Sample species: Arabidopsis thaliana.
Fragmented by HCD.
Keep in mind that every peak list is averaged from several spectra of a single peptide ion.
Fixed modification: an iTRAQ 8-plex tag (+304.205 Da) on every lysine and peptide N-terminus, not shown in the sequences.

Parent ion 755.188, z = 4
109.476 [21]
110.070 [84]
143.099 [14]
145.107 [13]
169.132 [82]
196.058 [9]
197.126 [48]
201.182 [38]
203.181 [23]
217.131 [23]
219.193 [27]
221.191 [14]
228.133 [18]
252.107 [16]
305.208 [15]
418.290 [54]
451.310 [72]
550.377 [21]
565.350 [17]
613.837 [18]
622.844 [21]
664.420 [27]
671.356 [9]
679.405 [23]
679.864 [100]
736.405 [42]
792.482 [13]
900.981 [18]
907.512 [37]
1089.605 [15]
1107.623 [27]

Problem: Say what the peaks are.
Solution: b9^2 = 679.864, H immonium = 110.070, internal-PV-CO = 169.132, y1 = 451.310, b1 = 418.290, internal-PV = 197.126, b10^2 = 736.405, b5 = 907.512, y3 = 664.420, b7 = 1107.623, b3 = 679.405, b8^2 = 622.844, y2 = 550.377, b8-H2O^2 = 613.837, b13^2 = 900.981, internal-NL = 228.133, internal-HN = 252.107, tag ion = 305.208, b7-H2O = 1089.605, b4 = 792.482, b9-NH3^2 = 671.356

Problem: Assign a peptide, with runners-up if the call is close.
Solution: IFNLDLSHNLLTDPFPVLNVK - confident

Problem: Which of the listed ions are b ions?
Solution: b1, b3, b4, b5, b7, b8, b9, b10 and b13.